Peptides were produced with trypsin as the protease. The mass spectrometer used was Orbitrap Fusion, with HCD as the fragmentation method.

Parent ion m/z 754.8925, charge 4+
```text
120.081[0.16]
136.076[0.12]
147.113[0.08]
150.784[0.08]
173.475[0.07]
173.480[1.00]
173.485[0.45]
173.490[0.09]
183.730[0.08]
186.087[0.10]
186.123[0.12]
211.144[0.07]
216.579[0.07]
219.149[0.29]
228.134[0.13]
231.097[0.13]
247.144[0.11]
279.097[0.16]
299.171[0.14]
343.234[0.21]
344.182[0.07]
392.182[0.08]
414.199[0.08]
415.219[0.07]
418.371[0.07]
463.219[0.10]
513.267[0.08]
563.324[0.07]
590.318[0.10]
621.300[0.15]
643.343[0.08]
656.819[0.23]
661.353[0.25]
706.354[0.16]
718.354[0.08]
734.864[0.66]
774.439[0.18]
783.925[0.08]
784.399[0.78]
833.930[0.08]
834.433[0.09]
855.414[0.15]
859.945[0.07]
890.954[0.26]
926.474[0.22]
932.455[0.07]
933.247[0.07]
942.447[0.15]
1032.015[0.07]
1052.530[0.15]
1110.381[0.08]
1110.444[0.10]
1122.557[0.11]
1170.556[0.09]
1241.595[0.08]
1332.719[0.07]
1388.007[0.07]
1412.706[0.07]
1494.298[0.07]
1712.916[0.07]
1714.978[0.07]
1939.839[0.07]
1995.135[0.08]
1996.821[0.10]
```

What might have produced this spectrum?
FVTELALYDIANVVGVAADLSHC(cam)NTPVK (prob. 99%)

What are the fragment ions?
{"120.081": "imm. F", "136.076": "imm. Y", "147.113": "y1", "186.087": "internal AN", "219.149": "a2", "228.134": "internal GVA", "231.097": "internal TE", "247.144": "b2", "279.097": "internal YD", "299.171": "internal IAN", "343.234": "y3", "344.182": "internal TEL", "392.182": "internal LYD", "414.199": "internal DIAN", "415.219": "internal TELA", "463.219": "internal ALYD", "590.318": "b5", "621.300": "y11++", "643.343": "b6-H2O", "656.819": "y12++", "661.353": "b6", "706.354": "y13++", "718.354": "y6", "734.864": "y14++", "774.439": "b7", "784.399": "y15++", "833.930": "y16++", "834.433": "y16++ 13C", "855.414": "y7", "890.954": "y17++", "926.474": "y18++", "942.447": "y8", "1032.015": "y20-NH3++", "1052.530": "b9", "1170.556": "y10", "1241.595": "y11"}

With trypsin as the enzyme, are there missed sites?
No missed cleavages.

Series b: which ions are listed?
b2, b5, b6, b7 and b9.

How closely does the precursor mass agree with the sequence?
The expected m/z is 754.8917, making the error +1.1 ppm.

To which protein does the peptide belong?
malate dehydrogenase (MDH2, P93106), residues 61 to 88.